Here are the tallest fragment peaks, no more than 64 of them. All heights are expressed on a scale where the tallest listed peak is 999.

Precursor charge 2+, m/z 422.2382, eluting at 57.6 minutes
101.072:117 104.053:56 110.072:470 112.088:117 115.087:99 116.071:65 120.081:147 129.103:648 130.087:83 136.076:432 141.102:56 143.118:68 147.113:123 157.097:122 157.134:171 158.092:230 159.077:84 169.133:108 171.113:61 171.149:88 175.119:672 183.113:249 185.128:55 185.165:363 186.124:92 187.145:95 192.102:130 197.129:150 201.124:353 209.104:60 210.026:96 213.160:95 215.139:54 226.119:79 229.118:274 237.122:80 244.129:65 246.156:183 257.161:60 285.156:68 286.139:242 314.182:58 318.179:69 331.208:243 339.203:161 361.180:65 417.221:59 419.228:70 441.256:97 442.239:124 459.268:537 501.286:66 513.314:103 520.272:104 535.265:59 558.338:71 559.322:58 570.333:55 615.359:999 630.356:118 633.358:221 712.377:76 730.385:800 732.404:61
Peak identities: [(615.359, "y6"), (730.385, "y7"), (175.119, "y1"), (129.103, "int(GV-CO)"), (459.268, "y4"), (201.124, "a2"), (229.118, "b2"), (331.208, "y3"), (286.139, "b3"), (158.092, "y1-NH3"), (442.239, "y4-NH3"), (157.097, "int(GV)"), (112.088, "imm R-NH3"), (101.072, "imm Q"), (441.256, "y4-H2O"), (712.377, "y7-H2O"), (558.338, "y5"), (285.156, "int(GVQ)"), (257.161, "y2-NH3"), (314.182, "y3-NH3")]
Peptide call: LDGVQGVR
Probability: 0.99
PTMs: none
Molecular formula: C35H62N12O12
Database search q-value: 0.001
Observed mass: 842.462 Da
Residues the ladder does not order: G6-V7

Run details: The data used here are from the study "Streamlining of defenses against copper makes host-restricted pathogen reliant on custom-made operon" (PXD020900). Species sampled: Bordetella bronchiseptica. Experimental condition: material: cells; medium: Stainer-Scholte medium. Proteins were proteolysed with trypsin. Spectra from Q Exactive.